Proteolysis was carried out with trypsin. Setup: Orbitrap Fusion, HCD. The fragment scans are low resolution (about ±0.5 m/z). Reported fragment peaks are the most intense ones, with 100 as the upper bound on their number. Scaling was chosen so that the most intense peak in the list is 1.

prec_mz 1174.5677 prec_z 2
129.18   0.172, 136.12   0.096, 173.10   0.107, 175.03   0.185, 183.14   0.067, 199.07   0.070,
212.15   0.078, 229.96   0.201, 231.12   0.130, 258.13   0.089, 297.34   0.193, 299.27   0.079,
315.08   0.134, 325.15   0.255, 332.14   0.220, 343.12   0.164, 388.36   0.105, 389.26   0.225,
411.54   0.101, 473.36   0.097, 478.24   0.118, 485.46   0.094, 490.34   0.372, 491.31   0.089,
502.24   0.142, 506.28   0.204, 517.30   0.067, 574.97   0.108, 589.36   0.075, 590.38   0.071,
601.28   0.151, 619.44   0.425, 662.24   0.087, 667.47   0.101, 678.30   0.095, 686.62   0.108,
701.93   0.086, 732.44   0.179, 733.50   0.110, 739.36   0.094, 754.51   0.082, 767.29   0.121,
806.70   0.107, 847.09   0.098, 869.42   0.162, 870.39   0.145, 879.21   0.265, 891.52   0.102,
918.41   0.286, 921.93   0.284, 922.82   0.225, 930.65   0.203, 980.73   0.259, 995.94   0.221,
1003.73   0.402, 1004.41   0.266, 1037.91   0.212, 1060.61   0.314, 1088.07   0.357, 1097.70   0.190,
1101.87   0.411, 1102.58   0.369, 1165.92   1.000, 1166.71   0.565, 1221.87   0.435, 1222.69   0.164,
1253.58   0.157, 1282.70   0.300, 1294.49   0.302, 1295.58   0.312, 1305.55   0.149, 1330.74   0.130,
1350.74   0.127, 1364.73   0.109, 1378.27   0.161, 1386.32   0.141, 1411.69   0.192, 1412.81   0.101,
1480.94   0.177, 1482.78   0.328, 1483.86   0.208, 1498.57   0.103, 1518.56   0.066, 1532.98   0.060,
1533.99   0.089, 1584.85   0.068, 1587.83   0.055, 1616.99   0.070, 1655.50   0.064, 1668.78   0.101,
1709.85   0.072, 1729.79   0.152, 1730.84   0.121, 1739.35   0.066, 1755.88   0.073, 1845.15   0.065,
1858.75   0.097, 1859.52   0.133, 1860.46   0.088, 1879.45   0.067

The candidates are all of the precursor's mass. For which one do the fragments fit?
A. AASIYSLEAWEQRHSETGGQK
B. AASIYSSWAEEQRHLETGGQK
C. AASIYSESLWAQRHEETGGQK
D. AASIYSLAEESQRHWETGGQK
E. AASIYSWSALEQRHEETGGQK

AASIYSSWAEEQRHLETGGQK, option B.

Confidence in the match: 99%
Ions assigned: 129.18 (y1-H2O); 136.12 (immonium Y); 212.15 (b3-H2O); 258.13 (y2-NH3); 325.15 (b4-H2O); 332.14 (y3); 343.12 (b4); 389.26 (y4); 473.36 (y5-NH3); 478.24 (a5); 490.34 (y5); 491.31 (y5+i); 506.28 (b5); 601.28 (y6-H2O); 619.44 (y6); 732.44 (y7); 733.50 (y7+i); 869.42 (y8); 980.73 (b17(2+)); 1003.73 (y17(2+)); 1101.87 (b20(2+)); 1165.92 (p-H2O(2+)); 1282.70 (y11); 1305.55 (b12-H2O); 1411.69 (y12); 1412.81 (y12+i); 1482.78 (y13); 1483.86 (y13+i); 1668.78 (y14); 1729.79 (b15); 1730.84 (b15+i); 1755.88 (y15)